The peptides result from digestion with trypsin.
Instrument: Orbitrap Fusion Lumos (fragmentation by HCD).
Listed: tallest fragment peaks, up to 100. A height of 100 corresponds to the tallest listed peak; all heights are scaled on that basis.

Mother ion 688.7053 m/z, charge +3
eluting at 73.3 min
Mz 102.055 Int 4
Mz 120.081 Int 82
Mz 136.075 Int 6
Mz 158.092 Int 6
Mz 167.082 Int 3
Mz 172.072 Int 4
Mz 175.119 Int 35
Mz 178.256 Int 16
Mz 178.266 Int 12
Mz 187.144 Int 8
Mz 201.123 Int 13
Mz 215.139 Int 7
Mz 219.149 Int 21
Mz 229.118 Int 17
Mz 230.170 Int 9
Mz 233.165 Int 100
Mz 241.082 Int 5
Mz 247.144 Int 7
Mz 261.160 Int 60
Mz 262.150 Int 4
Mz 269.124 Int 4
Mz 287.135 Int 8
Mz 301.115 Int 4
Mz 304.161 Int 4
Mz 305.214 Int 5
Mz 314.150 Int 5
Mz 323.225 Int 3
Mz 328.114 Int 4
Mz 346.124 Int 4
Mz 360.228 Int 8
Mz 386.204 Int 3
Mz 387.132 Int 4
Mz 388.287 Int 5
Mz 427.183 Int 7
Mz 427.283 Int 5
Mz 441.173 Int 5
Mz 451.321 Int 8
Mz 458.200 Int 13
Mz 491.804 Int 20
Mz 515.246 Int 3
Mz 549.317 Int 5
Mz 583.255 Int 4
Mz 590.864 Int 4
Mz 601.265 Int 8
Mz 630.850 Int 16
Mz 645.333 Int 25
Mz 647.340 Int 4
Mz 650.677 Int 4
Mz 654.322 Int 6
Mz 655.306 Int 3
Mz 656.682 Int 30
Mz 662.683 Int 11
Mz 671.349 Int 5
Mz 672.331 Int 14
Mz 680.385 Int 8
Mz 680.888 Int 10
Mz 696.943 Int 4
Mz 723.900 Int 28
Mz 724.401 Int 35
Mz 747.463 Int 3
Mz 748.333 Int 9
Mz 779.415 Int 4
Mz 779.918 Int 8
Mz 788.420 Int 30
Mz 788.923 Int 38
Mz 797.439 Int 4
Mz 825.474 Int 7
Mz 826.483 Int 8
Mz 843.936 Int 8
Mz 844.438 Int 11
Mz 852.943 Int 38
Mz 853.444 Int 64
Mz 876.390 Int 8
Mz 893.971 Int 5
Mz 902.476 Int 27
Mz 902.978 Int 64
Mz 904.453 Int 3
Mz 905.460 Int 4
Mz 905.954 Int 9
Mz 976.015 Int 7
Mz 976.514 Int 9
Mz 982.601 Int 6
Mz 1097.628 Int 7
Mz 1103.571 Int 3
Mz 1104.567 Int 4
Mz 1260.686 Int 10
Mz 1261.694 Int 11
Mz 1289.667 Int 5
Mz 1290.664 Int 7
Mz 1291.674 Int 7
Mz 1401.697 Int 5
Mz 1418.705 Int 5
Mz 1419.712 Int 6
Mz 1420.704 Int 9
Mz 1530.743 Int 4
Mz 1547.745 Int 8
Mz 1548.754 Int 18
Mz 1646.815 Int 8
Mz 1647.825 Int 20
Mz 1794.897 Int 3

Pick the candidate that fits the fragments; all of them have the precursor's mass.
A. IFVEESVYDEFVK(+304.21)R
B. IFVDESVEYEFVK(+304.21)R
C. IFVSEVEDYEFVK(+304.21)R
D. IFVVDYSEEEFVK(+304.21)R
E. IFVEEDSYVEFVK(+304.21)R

Pick A, IFVEESVYDEFVK(+304.21)R. The b and y ions that match come to 16 for A, 9 for B, 11 for C, 9 for D and 11 for E.

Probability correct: 99%
Fragment assignments:
ion	m/z
immonium E	102.055
immonium F	120.081
immonium Y	136.075
y1-NH3	158.092
y1	175.119
internal VE-CO	201.123
internal FV-CO	219.149
internal VE	229.118
a2	233.165
internal FV	247.144
b2	261.160
cleaved tag	305.214
internal EES-H2O	328.114
internal EES	346.124
b3	360.228
y4++	427.283
y5++	491.804
y6++	549.317
y7++	630.850
y8++	680.385
y8++ iso1	680.888
y9++	723.900
y9++ iso1	724.401
y10-H2O++	779.415
y10++	788.420
y10++ iso1	788.923
y11-H2O++	843.936
y11-H2O++ iso1	844.438
y11++	852.943
y11++ iso1	853.444
y12-NH3++	893.971
y12++	902.476
y13++	976.015
y13++ iso1	976.514
y5	982.601
y6	1097.628
y7	1260.686
y7 iso1	1261.694